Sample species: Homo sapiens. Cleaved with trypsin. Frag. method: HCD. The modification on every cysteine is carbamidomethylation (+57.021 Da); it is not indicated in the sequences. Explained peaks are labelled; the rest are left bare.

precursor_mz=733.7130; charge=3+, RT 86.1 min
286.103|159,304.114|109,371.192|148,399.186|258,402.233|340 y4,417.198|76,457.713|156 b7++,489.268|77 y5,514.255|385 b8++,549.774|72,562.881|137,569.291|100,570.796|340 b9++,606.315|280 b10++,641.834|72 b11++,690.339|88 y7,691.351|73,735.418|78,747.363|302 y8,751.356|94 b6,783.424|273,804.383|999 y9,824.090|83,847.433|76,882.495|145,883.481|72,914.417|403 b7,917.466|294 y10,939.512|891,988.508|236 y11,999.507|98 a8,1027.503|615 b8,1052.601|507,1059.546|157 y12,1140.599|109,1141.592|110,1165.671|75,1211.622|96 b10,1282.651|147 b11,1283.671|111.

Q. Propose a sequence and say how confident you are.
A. [+43.0058]-MRYVASYLLAALGGNSSPSAK (confidence 0.99)

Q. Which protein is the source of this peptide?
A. Large ribosomal subunit protein P2 (RPLP2, P05387), residues 1 to 21.

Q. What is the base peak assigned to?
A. The ion y9 gives the peak at m/z 804.383; it corresponds to the last 9 residues (GGNSSPSAK), charge 1+.

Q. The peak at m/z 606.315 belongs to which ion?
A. m/z 606.315 is labelled b10++, which refers to the first 10 residues (MRYVASYLLA), charge 2+.